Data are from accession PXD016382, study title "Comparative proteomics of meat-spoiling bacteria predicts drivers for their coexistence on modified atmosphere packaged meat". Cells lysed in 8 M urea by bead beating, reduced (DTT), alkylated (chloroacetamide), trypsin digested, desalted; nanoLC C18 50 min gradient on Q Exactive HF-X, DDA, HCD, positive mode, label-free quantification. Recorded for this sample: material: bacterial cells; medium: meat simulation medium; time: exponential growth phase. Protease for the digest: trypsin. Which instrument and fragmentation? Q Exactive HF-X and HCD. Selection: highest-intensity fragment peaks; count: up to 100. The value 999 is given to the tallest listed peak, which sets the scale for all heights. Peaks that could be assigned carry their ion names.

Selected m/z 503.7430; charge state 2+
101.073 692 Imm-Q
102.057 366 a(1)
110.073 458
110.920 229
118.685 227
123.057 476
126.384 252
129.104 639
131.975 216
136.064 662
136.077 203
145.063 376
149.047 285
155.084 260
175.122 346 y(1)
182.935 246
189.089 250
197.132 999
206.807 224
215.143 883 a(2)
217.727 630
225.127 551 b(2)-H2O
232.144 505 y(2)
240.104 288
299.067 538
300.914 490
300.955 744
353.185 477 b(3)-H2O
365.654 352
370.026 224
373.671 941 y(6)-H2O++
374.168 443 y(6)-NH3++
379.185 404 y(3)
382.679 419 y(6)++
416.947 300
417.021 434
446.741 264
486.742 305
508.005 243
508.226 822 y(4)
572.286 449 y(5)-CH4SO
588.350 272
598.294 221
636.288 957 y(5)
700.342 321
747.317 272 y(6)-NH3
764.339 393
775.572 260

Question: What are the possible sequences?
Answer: ELQQEM[Oxidation]GR (99%)

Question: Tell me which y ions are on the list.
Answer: y1, y2, y3, y4, y5 and y6.

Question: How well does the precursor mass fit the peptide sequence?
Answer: The calculated m/z comes out at 503.7347, for an error of +16.4 ppm.